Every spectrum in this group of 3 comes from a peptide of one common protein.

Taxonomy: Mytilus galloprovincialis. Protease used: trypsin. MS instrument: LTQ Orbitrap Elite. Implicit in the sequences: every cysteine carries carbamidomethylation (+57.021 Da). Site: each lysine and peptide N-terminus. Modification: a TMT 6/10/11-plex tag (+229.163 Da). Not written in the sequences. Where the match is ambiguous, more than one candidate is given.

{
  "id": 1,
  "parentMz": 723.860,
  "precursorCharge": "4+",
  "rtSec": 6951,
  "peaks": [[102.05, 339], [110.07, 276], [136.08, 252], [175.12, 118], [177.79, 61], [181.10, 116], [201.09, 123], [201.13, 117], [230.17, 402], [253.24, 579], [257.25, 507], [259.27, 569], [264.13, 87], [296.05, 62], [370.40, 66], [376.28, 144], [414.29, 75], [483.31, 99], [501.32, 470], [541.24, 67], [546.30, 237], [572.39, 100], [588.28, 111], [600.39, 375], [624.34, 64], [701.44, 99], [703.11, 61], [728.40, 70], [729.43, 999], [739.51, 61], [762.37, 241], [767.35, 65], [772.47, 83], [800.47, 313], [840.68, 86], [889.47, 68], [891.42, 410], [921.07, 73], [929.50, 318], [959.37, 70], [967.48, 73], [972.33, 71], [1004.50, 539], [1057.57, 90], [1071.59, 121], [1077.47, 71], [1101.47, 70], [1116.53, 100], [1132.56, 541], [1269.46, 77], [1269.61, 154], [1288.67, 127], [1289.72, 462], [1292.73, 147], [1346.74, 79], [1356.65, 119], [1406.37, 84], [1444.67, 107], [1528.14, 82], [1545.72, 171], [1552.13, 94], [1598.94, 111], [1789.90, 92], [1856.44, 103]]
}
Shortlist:
1. ALSVEAEQYQTSSHQLESEGSNLR	99%
Peaks accounted for: 175.12 [y1], 546.30 [y5], 762.37 [y7], 891.42 [y8], 1004.50 [y9], 1132.56 [y10], 1269.61 [y11], 1356.65 [y12], 414.29 [b2], 501.32 [b3], 600.39 [b4], 729.43 [b5], 800.47 [b6], 929.50 [b7], 1057.57 [b8], 483.31 [b3-H2O], 572.39 [a4], 701.44 [a5], 772.47 [a6], 201.09 [internal-EA], 102.05 [immonium E], 110.07 [immonium H], 136.08 [immonium Y], 230.17 [whole tag]

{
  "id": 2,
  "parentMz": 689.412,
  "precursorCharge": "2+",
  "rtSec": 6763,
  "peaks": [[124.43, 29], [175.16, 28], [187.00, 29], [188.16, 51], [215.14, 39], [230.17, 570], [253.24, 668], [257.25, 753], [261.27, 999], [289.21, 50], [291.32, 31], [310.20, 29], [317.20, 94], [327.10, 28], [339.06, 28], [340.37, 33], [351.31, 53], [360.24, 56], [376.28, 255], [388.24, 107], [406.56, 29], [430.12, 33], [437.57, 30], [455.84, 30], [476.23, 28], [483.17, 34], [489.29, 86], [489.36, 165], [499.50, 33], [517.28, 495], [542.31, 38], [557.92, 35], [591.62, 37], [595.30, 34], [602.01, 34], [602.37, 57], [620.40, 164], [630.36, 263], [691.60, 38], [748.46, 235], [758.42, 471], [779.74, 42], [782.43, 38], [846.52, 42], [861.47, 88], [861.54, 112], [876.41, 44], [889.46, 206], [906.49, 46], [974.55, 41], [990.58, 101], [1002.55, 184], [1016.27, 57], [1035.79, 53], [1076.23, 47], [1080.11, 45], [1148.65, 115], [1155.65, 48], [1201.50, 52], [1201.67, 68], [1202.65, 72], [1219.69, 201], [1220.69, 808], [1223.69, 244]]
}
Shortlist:
1. SAEIQMLK	99%
Peaks accounted for: 376.28 [y1], 489.36 [y2], 620.40 [y3], 748.46 [y4], 861.54 [y5], 990.58 [y6], 317.20 [b1], 388.24 [b2], 517.28 [b3], 630.36 [b4], 758.42 [b5], 889.46 [b6], 1002.55 [b7], 289.21 [a1], 360.24 [a2], 489.29 [a3], 602.37 [a4], 861.47 [a6], 974.55 [a7], 230.17 [whole tag]

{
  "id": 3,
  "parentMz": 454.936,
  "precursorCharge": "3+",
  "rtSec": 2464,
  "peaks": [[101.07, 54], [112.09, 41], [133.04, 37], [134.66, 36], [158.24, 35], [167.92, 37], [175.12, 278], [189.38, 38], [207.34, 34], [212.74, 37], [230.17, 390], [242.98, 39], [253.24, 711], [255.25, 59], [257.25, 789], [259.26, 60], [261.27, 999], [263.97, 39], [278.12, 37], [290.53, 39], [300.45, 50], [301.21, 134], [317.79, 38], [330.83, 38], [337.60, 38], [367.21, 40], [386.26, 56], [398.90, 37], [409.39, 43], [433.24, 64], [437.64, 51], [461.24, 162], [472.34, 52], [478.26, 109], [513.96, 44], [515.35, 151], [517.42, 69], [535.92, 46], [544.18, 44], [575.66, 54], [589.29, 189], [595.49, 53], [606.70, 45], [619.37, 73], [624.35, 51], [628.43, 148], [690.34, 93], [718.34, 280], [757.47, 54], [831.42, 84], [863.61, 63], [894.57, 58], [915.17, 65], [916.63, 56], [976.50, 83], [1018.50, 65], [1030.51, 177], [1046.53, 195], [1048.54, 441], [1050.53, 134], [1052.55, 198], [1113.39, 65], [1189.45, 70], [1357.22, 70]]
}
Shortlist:
1. ACQELKR	98%
Peaks accounted for: 175.12 [y1], 301.21 [b1], 461.24 [b2], 589.29 [b3], 718.34 [b4], 831.42 [b5], 515.35 [y2-NH3], 628.43 [y3-NH3], 757.47 [y4-NH3], 433.24 [a2], 690.34 [a4], 101.07 [immonium Q], 112.09 [immonium R-NH3], 133.04 [immonium C(cam)], 230.17 [whole tag]

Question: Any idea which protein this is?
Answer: Fused (MGAL_10B022898, A0A8B6E5F5).

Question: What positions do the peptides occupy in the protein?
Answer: ALSVEAEQYQTSSHQLESEGSNLR (948-971), SAEIQMLK (1118-1125), ACQELKR (1173-1179).

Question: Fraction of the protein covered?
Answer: 39 of 1267 residues; coverage 3%.